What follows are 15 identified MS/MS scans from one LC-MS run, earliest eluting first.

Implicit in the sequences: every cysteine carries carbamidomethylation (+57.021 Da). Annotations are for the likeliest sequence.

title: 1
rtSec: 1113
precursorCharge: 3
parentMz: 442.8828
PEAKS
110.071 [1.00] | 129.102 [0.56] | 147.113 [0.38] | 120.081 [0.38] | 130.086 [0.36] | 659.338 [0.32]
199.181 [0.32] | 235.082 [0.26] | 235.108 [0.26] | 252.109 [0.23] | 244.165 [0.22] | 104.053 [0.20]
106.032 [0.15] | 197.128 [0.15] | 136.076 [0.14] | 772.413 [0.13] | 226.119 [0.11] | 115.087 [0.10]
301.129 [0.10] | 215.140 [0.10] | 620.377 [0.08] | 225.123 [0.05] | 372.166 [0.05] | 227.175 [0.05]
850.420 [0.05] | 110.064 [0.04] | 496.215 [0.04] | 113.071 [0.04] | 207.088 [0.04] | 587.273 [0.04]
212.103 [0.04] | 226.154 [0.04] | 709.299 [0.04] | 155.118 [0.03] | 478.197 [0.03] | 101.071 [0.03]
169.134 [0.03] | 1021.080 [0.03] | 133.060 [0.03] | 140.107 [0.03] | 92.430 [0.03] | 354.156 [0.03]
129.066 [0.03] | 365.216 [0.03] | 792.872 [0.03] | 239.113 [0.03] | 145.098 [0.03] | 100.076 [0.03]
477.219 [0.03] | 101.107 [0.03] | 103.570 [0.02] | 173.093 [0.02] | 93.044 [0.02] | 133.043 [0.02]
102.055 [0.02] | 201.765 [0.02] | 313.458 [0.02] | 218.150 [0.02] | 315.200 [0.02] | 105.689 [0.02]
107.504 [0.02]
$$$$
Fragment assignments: {"y(1)": 147.113, "y(2)": 218.150, "y(3)": 365.216, "y(7)": 850.420, "b(2)": 252.109, "b(4)": 477.219, "b(4)++": 239.113, "y(1)-H2O": 129.102, "y(1)-NH3": 130.086, "b(2)-NH3": 235.082, "internal-PQ": 226.119, "internal-FS": 235.108, "imm. Q": 101.071, "imm. K": 101.107, "imm. H": 110.071, "imm. F": 120.081}
Leading candidate: NHPQFSNHFAK
ID confidence: 98%

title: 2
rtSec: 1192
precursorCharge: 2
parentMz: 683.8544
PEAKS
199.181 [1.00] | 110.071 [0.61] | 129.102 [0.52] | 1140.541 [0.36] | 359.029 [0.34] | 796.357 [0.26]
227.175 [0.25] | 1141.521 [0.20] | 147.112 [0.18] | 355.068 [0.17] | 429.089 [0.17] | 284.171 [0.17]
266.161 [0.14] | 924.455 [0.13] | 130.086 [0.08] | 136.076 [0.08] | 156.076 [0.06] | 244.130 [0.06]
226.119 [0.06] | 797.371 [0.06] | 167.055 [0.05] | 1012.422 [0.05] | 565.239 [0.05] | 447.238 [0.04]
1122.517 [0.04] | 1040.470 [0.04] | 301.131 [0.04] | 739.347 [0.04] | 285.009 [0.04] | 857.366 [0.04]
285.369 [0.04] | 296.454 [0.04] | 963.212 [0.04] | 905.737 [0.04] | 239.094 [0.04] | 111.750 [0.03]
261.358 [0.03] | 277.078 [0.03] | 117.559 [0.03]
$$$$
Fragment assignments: {"y(1)": 147.112, "y(2)": 284.171, "y(3)": 447.238, "y(5)": 739.347, "y(6)": 796.357, "y(7)": 924.455, "y(9)": 1140.541, "b(2)": 227.175, "y(1)-H2O": 129.102, "y(1)-NH3": 130.086, "y(2)-H2O": 266.161, "y(9)-H2O": 1122.517, "a(2)": 199.181, "internal-DK": 244.130, "internal-YH": 301.131, "imm. H": 110.071, "imm. Y": 136.076}
Leading candidate: IITDKGEYYHK
ID confidence: 99%

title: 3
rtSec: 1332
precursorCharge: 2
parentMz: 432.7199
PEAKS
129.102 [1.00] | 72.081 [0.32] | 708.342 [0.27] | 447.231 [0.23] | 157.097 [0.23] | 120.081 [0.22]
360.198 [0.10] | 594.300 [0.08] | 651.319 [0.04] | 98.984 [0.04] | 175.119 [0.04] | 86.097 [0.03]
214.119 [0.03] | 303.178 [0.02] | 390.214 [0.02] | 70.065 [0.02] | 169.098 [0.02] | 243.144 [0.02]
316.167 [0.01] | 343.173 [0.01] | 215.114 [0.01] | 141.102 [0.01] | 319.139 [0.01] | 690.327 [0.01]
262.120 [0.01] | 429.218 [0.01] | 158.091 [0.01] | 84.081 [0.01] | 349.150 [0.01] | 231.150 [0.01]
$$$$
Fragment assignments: {"y(1)": 175.119, "y(3)": 303.178, "y(4)": 360.198, "y(5)": 447.231, "y(6)": 594.300, "y(7)": 651.319, "y(8)": 708.342, "b(2)": 157.097, "b(3)": 214.119, "b(9)": 690.327, "y(1)-NH3": 158.091, "y(2)-NH3": 215.114, "y(4)-NH3": 343.173, "y(5)-H2O": 429.218, "a(2)": 129.102, "internal-GGF": 262.120, "internal-GGFS": 349.150, "imm. V": 72.081, "imm. F": 120.081}
Leading candidate: GVGGFSGAGR
ID confidence: 99%

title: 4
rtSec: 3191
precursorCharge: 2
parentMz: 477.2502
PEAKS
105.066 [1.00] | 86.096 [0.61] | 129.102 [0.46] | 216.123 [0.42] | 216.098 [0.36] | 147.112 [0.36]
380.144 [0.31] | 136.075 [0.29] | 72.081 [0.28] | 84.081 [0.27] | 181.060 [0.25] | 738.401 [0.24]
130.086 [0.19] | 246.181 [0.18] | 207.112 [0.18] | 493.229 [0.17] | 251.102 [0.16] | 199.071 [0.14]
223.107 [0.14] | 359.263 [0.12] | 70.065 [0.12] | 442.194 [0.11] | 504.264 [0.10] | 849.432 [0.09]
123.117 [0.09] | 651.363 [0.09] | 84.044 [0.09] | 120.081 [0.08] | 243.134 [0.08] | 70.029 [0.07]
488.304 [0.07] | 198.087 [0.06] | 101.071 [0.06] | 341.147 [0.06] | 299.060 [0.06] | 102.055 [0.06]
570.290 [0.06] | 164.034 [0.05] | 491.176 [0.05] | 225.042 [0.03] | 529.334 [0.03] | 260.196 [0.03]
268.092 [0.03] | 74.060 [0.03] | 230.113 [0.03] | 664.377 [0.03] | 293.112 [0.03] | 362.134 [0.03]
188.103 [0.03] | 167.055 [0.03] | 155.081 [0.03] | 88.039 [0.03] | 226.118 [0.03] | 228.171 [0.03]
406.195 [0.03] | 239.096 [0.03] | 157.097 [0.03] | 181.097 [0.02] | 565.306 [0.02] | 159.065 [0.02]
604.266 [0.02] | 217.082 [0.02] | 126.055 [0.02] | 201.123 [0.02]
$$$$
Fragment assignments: {"y(1)": 147.112, "y(2)": 246.181, "y(3)": 359.263, "y(4)": 488.304, "y(5)": 651.363, "y(6)": 738.401, "b(2)": 216.098, "y(1)-H2O": 129.102, "y(1)-NH3": 130.086, "y(2)-H2O": 228.171, "y(7)-NH3": 849.432, "b(2)-H2O": 198.087, "b(2)-NH3": 199.071, "a(2)": 188.103, "internal-SYE-H2O": 362.134, "internal-SYE": 380.144, "internal-YEL": 406.195, "internal-SYEL": 493.229, "imm. V": 72.081, "imm. E-H2O": 84.044, "imm. K-NH3": 84.081, "imm. L/I": 86.096, "imm. Q": 101.071, "imm. E": 102.055, "imm. Y": 136.075}
Leading candidate: SQSYELVK
ID confidence: 99%

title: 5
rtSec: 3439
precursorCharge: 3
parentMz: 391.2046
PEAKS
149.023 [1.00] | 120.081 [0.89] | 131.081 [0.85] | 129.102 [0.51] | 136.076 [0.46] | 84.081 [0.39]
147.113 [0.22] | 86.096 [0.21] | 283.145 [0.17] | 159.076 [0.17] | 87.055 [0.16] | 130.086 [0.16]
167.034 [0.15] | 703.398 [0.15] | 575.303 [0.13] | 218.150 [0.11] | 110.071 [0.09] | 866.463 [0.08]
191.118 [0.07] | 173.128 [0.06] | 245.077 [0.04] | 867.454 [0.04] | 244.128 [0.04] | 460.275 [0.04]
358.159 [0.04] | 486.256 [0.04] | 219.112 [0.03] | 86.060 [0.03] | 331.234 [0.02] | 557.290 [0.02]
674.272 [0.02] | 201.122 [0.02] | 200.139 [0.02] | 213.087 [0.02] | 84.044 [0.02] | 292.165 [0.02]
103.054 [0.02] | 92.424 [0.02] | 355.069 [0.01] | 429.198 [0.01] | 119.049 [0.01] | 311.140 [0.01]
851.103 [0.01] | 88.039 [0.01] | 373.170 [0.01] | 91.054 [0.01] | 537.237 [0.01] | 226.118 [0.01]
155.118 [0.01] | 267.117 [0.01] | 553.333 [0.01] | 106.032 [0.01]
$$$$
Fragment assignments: {"y(1)": 147.113, "y(2)": 218.150, "y(3)": 331.234, "y(4)": 460.275, "y(5)": 575.303, "y(6)": 703.398, "y(7)": 866.463, "b(2)": 159.076, "y(1)-H2O": 129.102, "y(1)-NH3": 130.086, "y(2)-H2O": 200.139, "y(2)-NH3": 201.122, "y(5)-H2O": 557.290, "a(2)": 131.081, "internal-AF-CO": 191.118, "internal-AF": 219.112, "internal-KD": 244.128, "internal-DE": 245.077, "internal-FY-CO": 283.145, "internal-YK": 292.165, "internal-FY": 311.140, "internal-DEI": 358.159, "internal-KDE": 373.170, "internal-DEIA": 429.198, "internal-KDEI": 486.256, "imm. E-H2O": 84.044, "imm. K-NH3": 84.081, "imm. L/I": 86.096, "imm. D": 88.039, "imm. F": 120.081, "imm. Y": 136.076}
Leading candidate: SAFYKDEIAK
ID confidence: 99%

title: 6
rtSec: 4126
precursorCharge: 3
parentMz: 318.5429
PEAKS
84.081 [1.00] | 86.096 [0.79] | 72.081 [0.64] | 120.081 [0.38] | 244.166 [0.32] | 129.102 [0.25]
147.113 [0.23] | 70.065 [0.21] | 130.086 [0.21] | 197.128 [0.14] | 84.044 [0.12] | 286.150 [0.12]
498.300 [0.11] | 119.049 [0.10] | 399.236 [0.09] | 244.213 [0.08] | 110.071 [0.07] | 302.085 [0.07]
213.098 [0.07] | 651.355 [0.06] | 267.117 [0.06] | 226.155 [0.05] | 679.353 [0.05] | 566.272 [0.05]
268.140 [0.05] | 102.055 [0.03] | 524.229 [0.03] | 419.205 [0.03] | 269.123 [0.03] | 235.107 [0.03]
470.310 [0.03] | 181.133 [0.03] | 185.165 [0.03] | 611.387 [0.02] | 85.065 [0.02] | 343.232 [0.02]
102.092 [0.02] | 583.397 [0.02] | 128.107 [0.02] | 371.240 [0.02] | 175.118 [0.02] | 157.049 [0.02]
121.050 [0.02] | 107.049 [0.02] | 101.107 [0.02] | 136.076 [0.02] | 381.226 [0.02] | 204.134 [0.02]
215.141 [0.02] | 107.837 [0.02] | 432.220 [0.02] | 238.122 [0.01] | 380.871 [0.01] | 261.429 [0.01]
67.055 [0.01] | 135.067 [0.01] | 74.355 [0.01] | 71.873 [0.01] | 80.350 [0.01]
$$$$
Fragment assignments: {"y(1)": 147.113, "y(2)": 244.166, "y(3)": 343.232, "b(2)": 286.150, "b(3)": 399.236, "b(4)": 498.300, "b(5)": 611.387, "y(1)-H2O": 129.102, "y(1)-NH3": 130.086, "y(2)-H2O": 226.155, "b(2)-H2O": 268.140, "b(2)-NH3": 269.123, "b(2)-NH3++": 135.067, "b(3)-H2O": 381.226, "a(1)": 102.055, "a(3)": 371.240, "a(4)": 470.310, "internal-VP": 197.128, "imm. P": 70.065, "imm. V": 72.081, "imm. E-H2O": 84.044, "imm. K-NH3": 84.081, "imm. L/I": 86.096, "imm. K": 101.107}
Leading candidate: ERLVLVPK
ID confidence: 99%

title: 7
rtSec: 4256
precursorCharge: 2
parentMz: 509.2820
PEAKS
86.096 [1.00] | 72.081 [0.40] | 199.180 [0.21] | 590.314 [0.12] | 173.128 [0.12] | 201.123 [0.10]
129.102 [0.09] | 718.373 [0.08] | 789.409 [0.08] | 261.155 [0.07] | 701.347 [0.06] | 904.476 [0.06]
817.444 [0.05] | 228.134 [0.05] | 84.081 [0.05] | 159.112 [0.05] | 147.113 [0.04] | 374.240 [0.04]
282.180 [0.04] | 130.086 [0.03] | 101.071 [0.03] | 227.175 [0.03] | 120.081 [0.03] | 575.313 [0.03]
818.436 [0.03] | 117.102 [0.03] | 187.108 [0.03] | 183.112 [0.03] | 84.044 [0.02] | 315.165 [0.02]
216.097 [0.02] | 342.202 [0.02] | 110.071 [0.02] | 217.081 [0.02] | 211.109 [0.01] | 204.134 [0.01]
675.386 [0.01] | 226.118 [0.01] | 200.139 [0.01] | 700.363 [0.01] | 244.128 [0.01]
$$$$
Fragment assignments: {"y(1)": 147.113, "y(2)": 261.155, "y(3)": 374.240, "y(5)": 590.314, "y(6)": 718.373, "y(7)": 817.444, "y(8)": 904.476, "b(2)": 201.123, "y(1)-H2O": 129.102, "y(1)-NH3": 130.086, "y(2)-NH3": 244.128, "y(6)-H2O": 700.363, "y(6)-NH3": 701.347, "b(2)-H2O": 183.112, "b(3)-H2O": 282.180, "a(2)": 173.128, "internal-SV-CO": 159.112, "internal-SV": 187.108, "internal-VQ-CO": 200.139, "internal-QS": 216.097, "internal-SE": 217.081, "internal-VQ": 228.134, "internal-SVQ": 315.165, "imm. V": 72.081, "imm. E-H2O": 84.044, "imm. K-NH3": 84.081, "imm. L/I": 86.096, "imm. Q": 101.071}
Leading candidate: LSVQSELNK
ID confidence: 99%

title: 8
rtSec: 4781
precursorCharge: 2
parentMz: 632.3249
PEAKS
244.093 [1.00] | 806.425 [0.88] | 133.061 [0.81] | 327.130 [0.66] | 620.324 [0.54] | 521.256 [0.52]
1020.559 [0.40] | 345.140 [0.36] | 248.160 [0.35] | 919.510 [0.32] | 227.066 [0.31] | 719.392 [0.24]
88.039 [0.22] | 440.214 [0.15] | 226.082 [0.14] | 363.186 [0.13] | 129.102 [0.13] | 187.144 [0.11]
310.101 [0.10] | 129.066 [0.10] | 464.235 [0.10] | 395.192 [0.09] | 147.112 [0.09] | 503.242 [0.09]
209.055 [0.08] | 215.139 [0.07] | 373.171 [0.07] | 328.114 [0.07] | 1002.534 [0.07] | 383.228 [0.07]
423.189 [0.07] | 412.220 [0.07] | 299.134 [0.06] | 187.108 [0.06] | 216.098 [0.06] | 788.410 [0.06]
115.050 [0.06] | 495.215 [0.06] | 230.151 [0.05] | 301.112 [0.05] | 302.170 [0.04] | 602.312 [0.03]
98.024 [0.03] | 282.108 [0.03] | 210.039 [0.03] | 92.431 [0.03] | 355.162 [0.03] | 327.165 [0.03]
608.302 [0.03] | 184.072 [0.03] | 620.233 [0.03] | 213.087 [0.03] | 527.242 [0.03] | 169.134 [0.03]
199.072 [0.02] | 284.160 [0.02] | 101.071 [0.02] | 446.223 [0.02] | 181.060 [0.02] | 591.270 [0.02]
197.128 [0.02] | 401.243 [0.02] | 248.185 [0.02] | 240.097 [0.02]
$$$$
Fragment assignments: {"y(1)": 147.112, "y(2)": 248.160, "y(3)": 363.186, "y(4)": 464.235, "y(5)": 521.256, "y(6)": 620.324, "y(7)": 719.392, "y(8)": 806.425, "y(9)": 919.510, "y(10)": 1020.559, "b(2)": 244.093, "b(3)": 345.140, "y(1)-H2O": 129.102, "y(2)-H2O": 230.151, "y(4)-H2O": 446.223, "y(5)-H2O": 503.242, "y(6)-H2O": 602.312, "y(8)-H2O": 788.410, "b(2)-H2O": 226.082, "b(2)-NH3": 227.066, "b(3)-H2O": 327.130, "b(3)-NH3": 328.114, "b(4)-H2O": 440.214, "b(5)-H2O": 527.242, "a(1)": 88.039, "a(2)": 216.098, "internal-SV": 187.108, "internal-TL-CO": 187.144, "internal-TL-H2O": 197.128, "internal-TL": 215.139, "internal-TLS-H2O": 284.160, "internal-TLS": 302.170, "internal-VGTD": 373.171, "internal-TLSV": 401.243, "imm. Q": 101.071}
Leading candidate: DQTLSVVGTDTK
ID confidence: 99%

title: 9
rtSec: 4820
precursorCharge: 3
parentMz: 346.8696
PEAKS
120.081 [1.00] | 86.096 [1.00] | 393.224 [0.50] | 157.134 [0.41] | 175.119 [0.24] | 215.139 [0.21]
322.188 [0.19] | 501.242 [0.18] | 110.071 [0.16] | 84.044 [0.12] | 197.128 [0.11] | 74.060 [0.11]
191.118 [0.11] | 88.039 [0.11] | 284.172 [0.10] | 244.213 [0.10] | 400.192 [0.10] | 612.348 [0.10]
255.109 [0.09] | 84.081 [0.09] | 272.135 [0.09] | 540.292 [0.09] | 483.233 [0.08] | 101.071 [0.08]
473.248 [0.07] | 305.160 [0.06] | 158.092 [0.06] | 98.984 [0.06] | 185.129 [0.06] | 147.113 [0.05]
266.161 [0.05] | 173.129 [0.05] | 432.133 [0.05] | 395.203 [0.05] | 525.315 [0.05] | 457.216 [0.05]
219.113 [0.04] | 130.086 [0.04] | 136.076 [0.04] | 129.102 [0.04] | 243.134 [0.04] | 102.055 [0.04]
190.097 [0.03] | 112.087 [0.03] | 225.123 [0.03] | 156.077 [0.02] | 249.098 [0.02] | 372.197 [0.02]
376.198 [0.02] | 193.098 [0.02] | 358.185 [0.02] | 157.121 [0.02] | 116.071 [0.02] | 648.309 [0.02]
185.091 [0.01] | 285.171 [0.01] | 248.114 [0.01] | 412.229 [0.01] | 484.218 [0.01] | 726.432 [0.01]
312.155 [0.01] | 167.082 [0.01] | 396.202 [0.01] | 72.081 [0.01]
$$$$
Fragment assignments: {"y(1)": 147.113, "y(1)++": 74.060, "y(2)": 284.172, "y(3)": 412.229, "y(4)": 525.315, "y(5)": 612.348, "b(2)": 185.129, "y(1)-H2O": 129.102, "y(1)-NH3": 130.086, "y(2)-H2O": 266.161, "y(3)-NH3": 395.203, "a(2)": 157.134, "imm. E-H2O": 84.044, "imm. K-NH3": 84.081, "imm. L/I": 86.096, "imm. Q": 101.071, "imm. E": 102.055, "imm. H": 110.071}
Leading candidate: AIELSLQHK
ID confidence: 99%
Probable second peptide in the scan: DRQTFAFR (3+, m/z 347.51): y(1) 175.119, b(2) 272.135, y(2) 322.188, y(3) 393.224, b(3) 400.192, b(4) 501.242, y(4) 540.292, b(5) 648.309

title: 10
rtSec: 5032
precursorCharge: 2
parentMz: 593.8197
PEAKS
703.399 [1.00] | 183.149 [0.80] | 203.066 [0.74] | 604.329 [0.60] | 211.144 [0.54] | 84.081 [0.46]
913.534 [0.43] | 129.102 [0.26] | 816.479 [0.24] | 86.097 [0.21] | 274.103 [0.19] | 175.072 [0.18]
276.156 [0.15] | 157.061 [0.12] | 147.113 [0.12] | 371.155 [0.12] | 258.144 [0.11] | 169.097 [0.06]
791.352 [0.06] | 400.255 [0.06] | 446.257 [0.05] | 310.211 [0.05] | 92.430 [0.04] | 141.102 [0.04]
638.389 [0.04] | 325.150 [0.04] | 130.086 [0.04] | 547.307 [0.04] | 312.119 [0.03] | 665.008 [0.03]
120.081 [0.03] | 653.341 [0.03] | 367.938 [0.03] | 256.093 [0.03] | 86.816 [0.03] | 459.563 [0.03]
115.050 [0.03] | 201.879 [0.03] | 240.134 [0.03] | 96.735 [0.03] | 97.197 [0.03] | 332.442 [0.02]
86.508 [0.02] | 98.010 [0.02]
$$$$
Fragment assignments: {"y(1)": 147.113, "y(2)": 276.156, "y(4)": 446.257, "y(5)": 547.307, "y(6)": 604.329, "y(7)": 703.399, "y(8)": 816.479, "y(9)": 913.534, "b(2)": 203.066, "b(3)": 274.103, "b(4)": 371.155, "y(1)-H2O": 129.102, "y(1)-NH3": 130.086, "y(2)-H2O": 258.144, "b(3)-H2O": 256.093, "a(2)": 175.072, "internal-AP-CO": 141.102, "internal-AP": 169.097, "internal-PI-CO": 183.149, "internal-PI": 211.144, "internal-PIV": 310.211, "imm. K-NH3": 84.081, "imm. L/I": 86.097}
Leading candidate: SDAPIVGTGIEK
ID confidence: 99%

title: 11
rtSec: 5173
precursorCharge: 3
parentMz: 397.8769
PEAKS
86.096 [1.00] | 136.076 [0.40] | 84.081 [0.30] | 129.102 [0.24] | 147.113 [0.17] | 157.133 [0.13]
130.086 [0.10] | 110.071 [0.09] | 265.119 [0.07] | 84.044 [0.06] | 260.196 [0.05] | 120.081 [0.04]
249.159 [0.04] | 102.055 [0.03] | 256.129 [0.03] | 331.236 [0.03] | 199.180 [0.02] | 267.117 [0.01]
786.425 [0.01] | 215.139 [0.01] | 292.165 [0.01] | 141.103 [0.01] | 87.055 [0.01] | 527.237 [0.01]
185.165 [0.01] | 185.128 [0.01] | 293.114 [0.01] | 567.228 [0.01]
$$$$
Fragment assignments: {"y(1)": 147.113, "y(2)": 260.196, "y(3)": 331.236, "y(7)": 786.425, "y(1)-H2O": 129.102, "y(1)-NH3": 130.086, "a(2)": 249.159, "internal-AL-CO": 157.133, "internal-AL": 185.128, "internal-YE-CO": 265.119, "internal-YE": 293.114, "imm. E-H2O": 84.044, "imm. K-NH3": 84.081, "imm. L/I": 86.096, "imm. N": 87.055, "imm. E": 102.055, "imm. H": 110.071, "imm. F": 120.081, "imm. Y": 136.076}
Leading candidate: IYENGFHALK
ID confidence: 90%

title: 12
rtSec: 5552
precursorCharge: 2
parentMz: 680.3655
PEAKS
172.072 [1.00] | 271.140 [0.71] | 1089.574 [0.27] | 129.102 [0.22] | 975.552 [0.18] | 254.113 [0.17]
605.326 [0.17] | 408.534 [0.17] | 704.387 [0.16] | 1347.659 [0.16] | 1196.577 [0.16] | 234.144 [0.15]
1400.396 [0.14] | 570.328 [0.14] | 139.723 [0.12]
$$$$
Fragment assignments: {"y(2)": 234.144, "y(6)": 605.326, "y(7)": 704.387, "y(10)": 975.552, "y(11)": 1089.574, "b(2)": 172.072, "b(3)": 271.140, "y(1)-H2O": 129.102, "b(3)-NH3": 254.113, "b(13)-NH3": 1196.577}
Leading candidate: NGVNGTLVSNGLSK
ID confidence: 90%

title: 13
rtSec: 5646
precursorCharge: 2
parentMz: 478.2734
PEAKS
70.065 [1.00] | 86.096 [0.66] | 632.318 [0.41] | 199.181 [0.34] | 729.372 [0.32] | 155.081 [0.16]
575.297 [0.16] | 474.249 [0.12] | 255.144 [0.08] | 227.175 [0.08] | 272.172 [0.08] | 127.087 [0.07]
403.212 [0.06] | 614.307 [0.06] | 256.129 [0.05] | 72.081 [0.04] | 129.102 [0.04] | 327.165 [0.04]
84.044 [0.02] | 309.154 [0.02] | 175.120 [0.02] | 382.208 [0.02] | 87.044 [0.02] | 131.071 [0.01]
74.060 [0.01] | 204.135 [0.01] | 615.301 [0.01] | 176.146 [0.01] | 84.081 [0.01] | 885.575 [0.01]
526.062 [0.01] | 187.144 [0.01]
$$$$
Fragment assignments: {"y(1)": 175.120, "y(2)": 272.172, "y(3)": 403.212, "y(4)": 474.249, "y(5)": 575.297, "y(6)": 632.318, "y(7)": 729.372, "b(2)": 227.175, "y(2)-NH3": 255.144, "y(6)-H2O": 614.307, "a(2)": 199.181, "internal-PG-CO": 127.087, "internal-PG": 155.081, "internal-PGT": 256.129, "internal-PGTA": 327.165, "imm. P": 70.065, "imm. T": 74.060, "imm. L/I": 86.096}
Leading candidate: LLPGTAMPR
ID confidence: 99%

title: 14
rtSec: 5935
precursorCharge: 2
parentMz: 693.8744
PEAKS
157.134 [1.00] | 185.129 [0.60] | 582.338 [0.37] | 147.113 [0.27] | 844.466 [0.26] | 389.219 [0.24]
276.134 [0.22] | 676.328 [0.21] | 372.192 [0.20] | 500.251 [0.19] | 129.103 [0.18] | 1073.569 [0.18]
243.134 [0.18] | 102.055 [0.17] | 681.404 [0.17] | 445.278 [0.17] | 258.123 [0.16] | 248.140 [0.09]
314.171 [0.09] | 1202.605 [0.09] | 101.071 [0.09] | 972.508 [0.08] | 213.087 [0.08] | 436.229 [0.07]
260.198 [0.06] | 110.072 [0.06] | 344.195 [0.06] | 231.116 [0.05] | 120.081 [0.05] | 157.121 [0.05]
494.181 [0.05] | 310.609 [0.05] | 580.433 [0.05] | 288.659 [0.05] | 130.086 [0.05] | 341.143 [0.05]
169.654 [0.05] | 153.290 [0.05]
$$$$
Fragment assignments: {"y(1)": 147.113, "y(2)": 260.198, "y(4)": 445.278, "y(5)": 582.338, "y(6)": 681.404, "y(7)": 844.466, "y(9)": 1073.569, "y(10)": 1202.605, "b(2)": 185.129, "b(3)": 314.171, "y(1)-H2O": 129.103, "y(1)-NH3": 130.086, "a(2)": 157.134, "internal-LE": 243.134, "internal-HNAL": 436.229, "imm. Q": 101.071, "imm. E": 102.055, "imm. H": 110.072}
Leading candidate: ALETQYVHNALK
ID confidence: 99%

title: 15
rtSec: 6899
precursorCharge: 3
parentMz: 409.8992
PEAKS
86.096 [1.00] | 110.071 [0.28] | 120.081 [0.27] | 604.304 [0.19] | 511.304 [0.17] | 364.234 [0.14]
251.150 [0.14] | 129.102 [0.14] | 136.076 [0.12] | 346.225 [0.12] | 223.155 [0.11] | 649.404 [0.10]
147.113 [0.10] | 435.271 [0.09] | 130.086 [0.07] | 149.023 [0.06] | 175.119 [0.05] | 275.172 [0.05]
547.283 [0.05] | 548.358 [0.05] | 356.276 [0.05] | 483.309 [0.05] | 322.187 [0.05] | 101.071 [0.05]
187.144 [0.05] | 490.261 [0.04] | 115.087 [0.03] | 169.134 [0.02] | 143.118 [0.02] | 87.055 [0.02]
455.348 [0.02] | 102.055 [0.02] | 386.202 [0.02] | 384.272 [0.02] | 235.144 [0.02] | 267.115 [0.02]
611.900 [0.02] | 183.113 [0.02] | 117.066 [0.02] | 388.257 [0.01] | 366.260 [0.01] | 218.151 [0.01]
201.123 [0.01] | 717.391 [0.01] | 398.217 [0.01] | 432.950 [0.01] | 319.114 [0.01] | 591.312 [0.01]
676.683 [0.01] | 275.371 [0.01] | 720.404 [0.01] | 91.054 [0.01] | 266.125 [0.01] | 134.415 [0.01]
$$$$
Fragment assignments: {"y(1)": 147.113, "y(2)": 218.151, "y(3)": 275.172, "y(5)": 490.261, "y(6)": 547.283, "y(7)": 604.304, "y(8)": 717.391, "b(2)": 251.150, "b(3)": 364.234, "b(4)": 511.304, "y(1)-H2O": 129.102, "y(1)-NH3": 130.086, "y(2)-NH3": 201.123, "y(4)-NH3": 386.202, "b(3)-H2O": 346.225, "a(2)": 223.155, "a(4)": 483.309, "imm. L/I": 86.096, "imm. Q": 101.071, "imm. H": 110.071, "imm. F": 120.081}
Leading candidate: HILFLGGSQGAK
ID confidence: 99%

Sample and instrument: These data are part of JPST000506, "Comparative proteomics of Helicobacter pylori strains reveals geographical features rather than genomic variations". Experimental condition: organism: Helicobacter pylori. The sample was digested using trypsin.